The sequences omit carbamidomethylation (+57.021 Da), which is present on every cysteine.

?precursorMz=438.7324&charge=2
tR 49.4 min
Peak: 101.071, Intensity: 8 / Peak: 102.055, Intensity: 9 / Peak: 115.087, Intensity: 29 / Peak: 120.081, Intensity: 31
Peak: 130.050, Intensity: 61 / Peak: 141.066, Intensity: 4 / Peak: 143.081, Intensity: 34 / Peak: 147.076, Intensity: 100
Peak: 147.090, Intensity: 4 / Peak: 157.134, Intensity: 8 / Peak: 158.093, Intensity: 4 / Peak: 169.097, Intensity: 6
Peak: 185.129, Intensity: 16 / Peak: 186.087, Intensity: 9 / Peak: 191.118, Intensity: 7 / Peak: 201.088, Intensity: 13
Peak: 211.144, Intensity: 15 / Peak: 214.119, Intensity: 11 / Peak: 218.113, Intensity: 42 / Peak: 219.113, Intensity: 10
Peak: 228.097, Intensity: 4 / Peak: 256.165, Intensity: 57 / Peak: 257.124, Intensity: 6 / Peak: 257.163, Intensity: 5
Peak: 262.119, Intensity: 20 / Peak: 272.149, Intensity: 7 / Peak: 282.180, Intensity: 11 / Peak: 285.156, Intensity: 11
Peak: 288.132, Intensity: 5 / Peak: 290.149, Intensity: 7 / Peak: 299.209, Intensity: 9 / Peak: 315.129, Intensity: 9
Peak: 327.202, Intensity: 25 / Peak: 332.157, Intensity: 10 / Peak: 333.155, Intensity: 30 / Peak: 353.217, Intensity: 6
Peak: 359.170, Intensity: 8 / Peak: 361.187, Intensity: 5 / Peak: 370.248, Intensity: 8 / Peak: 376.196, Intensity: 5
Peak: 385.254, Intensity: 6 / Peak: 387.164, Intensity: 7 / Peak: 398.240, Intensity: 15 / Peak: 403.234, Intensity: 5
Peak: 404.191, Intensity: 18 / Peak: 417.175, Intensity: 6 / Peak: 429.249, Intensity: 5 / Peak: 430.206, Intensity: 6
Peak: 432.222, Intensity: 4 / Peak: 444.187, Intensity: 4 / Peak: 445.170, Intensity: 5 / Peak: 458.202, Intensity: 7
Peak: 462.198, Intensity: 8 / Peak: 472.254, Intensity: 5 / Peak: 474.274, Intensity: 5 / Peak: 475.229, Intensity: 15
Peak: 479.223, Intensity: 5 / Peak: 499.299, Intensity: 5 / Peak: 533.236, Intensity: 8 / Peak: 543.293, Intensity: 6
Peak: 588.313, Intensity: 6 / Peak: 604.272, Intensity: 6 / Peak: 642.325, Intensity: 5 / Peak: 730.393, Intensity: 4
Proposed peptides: {"AALAAFNAQ": 0.99}
Modifications: none | Formula: C39H61N11O12 | Theoretical neutral mass: 875.4501 Da | Error: +0.1 ppm | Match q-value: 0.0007 | Source protein: Alpha-2-HS-glycoprotein (AHSG, P02765) | Protein positions: 166-174 | Taxon: Homo sapiens | Residues the ladder does not order: none
Annotation: 147.076 is y1, 218.113 is y2, 332.157 is y3, 479.223 is y4, 143.081 is b2, 256.165 is b3, 327.202 is b4, 398.240 is b5, 730.393 is b8, 130.050 is y1-NH3, 201.088 is y2-NH3, 315.129 is y3-NH3, 462.198 is y4-NH3, 533.236 is y5-NH3, 604.272 is y6-NH3, 642.325 is b7-NH3, 115.087 is a2, 299.209 is a4, 157.134 is internal AL-CO, 158.093 is internal NA-CO, 185.129 is internal AL, 186.087 is internal NA, 191.118 is internal AF-CO, 219.113 is internal AF, 262.119 is internal FN, 290.149 is internal AAF, 333.155 is internal AFN, 403.234 is internal LAAF, 404.191 is internal AAFN, 101.071 is imm. Q, 120.081 is imm. F

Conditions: Sample source (organism): Homo sapiens. Sample conditions: material: synovial fluid; clinical group: knee osteoarthritis. Protease for the digest: trypsin. Recorded with HCD fragmentation (instrument: Q Exactive HF-X).